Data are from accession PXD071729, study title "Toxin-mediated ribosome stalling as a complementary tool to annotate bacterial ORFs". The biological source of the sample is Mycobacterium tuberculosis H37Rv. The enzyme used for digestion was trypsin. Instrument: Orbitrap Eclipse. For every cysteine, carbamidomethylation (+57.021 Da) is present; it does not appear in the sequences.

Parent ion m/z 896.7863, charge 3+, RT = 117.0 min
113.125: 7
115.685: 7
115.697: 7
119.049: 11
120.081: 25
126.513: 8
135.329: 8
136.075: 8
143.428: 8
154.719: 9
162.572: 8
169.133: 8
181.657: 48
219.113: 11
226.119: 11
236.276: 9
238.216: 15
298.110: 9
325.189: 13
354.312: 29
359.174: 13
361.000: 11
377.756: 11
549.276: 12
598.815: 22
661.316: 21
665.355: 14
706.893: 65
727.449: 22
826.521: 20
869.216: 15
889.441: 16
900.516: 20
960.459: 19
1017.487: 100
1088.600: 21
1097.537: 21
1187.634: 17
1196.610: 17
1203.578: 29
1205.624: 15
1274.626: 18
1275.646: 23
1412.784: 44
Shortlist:
1. QTSAPVVIDEGVFAASVGADILEEDR | probable
Theoretical neutral mass: 2687.3290 Da
Bond coverage: 8 of 25
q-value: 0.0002
Protein match: Peptide synthetase MbtF (Peptide synthase) (mbtF, O05819)
Species: Mycobacterium tuberculosis
Residues whose order the peaks leave open: Q1-G11, F13-A14, S16-V17, D20-I21, L22-R26
Fragment assignments: {"imm F": 120.081, "y5": 661.316, "b7-H2O": 665.355, "y7": 889.441, "y8": 960.459, "y9": 1017.487, "b11": 1097.537, "b12": 1196.610, "y11": 1203.578, "y12": 1274.626}